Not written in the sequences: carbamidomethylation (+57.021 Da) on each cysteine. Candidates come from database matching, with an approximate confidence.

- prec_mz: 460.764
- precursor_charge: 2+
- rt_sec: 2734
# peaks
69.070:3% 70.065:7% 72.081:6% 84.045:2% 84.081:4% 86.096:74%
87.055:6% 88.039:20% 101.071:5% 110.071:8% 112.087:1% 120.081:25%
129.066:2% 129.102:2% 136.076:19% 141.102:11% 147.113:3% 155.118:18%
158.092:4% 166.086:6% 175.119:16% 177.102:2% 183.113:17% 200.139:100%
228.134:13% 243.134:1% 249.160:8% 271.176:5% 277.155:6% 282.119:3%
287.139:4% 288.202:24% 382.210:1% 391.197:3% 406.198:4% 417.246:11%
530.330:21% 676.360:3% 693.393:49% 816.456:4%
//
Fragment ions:
a2	200.139
imm(L/I)	86.096
y5	693.393
y2	288.202
y4	530.330
imm(Y)	136.076
y1	175.119
b2	228.134
y3	417.246
int IY-CO	249.160
int IY	277.155
a1	87.055
y2-NH3	271.176
y1-NH3	158.092
int YLE	406.198
b3	391.197
y5-NH3	676.360
imm(E-H2O)	84.045
imm(R-NH3)	112.087
int LE	243.134
What it could be:
1) NIYLELR [99%]
Elemental formula: C42H69N11O12; Matched intensity: 71%; Bonds covered: 5 of 6; Protein match: Peptide chain release factor 1 (prfA, P55998); Position in protein: 109-115; Neutral mass: 919.513 Da; Order not shown by the fragments: N1-I2

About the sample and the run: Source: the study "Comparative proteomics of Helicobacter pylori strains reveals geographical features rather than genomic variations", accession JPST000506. Conditions of this sample: organism: Helicobacter pylori. The digestion used trypsin.